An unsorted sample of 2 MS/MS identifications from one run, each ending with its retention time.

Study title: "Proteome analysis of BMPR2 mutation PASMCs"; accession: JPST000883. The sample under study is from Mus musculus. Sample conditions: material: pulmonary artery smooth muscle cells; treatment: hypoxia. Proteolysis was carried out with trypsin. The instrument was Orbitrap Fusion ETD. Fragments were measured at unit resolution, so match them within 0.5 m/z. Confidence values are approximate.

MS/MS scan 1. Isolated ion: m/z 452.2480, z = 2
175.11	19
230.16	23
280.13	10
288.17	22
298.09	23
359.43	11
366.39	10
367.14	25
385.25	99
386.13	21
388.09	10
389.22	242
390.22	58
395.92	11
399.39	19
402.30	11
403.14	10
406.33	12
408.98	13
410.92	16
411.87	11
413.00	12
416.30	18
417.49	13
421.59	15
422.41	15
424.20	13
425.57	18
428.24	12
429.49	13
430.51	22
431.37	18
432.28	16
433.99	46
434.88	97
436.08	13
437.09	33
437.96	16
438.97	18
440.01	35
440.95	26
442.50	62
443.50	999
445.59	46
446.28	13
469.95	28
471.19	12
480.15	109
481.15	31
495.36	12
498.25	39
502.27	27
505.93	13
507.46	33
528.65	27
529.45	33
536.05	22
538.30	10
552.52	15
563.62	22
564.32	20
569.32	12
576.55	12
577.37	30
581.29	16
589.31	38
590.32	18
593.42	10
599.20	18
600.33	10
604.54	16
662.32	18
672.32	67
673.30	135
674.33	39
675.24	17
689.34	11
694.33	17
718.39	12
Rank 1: QGESITIR
Probability correct: 99%
Fragment assignments: y2 = 288.17; y3 = 389.22; y4 = 502.27; y5 = 589.31; b3-NH3 = 298.09; b4-NH3 = 385.25; b5-NH3 = 498.25; precursor-H2O²⁺ = 443.50; b4-NH3 iso1 = 386.13; y3 iso1 = 390.22; y5 iso1 = 590.32
Elution time: 21.1 minutes

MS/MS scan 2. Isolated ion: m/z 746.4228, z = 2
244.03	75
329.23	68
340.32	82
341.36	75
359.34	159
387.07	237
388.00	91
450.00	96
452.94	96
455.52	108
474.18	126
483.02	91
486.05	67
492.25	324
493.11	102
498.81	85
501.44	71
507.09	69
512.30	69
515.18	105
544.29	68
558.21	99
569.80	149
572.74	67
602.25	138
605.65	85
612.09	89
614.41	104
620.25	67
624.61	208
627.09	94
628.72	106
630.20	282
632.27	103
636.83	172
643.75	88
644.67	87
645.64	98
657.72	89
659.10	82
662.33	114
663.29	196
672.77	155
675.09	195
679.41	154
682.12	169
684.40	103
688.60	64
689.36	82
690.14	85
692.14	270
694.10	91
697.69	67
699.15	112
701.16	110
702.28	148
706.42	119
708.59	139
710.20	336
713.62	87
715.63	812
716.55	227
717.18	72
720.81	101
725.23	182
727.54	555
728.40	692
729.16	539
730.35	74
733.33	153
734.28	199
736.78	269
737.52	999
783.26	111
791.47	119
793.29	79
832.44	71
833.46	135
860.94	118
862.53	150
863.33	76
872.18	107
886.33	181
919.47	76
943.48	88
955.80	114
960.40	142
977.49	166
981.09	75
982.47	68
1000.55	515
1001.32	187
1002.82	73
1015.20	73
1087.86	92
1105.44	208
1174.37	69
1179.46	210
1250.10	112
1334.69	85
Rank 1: AAMLKDNKKPFTK
Probability correct: 99%
Fragment assignments: y4 = 492.25; y5 = 620.25; y7 = 862.53; y8 = 977.49; y9 = 1105.44; b4 = 387.07; b5 = 515.18; b6 = 630.20; b9 = 1000.55; y4-H2O = 474.18; y8-NH3 = 960.40; y9-H2O²⁺ = 544.29; b9-H2O = 982.47; y5-H2O or a6 = 602.25; precursor-H2O²⁺ = 737.52; y4 iso1 = 493.11; y7 iso1 = 863.33
Elution time: 11.5 minutes